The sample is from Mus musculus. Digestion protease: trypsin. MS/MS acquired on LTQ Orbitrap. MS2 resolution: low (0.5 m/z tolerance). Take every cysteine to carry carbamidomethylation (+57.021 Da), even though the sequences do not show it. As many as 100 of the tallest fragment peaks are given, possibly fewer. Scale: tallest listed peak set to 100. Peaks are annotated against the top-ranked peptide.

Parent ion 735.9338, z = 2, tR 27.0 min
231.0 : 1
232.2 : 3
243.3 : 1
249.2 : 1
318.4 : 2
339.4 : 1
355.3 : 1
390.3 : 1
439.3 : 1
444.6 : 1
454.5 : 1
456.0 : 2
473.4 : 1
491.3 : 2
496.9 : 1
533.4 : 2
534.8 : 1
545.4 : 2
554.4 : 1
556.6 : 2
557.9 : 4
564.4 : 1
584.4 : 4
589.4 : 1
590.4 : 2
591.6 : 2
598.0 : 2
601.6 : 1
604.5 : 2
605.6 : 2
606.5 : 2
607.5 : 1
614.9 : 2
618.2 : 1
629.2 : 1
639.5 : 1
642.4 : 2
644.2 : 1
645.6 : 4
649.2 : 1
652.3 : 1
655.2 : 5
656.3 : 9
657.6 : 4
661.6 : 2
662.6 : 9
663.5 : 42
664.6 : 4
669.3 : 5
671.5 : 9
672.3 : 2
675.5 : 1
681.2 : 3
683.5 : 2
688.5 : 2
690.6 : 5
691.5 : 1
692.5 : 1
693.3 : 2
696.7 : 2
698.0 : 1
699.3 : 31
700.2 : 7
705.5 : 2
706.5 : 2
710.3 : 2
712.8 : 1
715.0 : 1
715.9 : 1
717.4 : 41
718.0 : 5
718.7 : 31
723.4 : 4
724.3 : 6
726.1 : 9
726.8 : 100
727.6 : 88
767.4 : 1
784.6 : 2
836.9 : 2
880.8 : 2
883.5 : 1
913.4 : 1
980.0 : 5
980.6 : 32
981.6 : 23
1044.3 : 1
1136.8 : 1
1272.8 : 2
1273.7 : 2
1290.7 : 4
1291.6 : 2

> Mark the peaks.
{"y2": 318.4, "y6": 656.3, "y7": 784.6, "y9": 980.6, "y10^2+": 557.9, "y11^2+": 614.9, "y12^2+": 671.5, "b12": 1290.7, "b6-H2O": 669.3, "b12-H2O": 1272.8, "precursor-H2O^2+": 726.8, "y9 13C": 981.6, "b12 13C": 1291.6}

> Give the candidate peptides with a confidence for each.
{"ELNK[Label:13C(6)]PVQGPLAHR[Label:13C(6)]": 0.99}

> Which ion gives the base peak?
Ion precursor-H2O^2+ is the peak at m/z 726.8: the whole peptide after loss of water.

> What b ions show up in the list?
b12.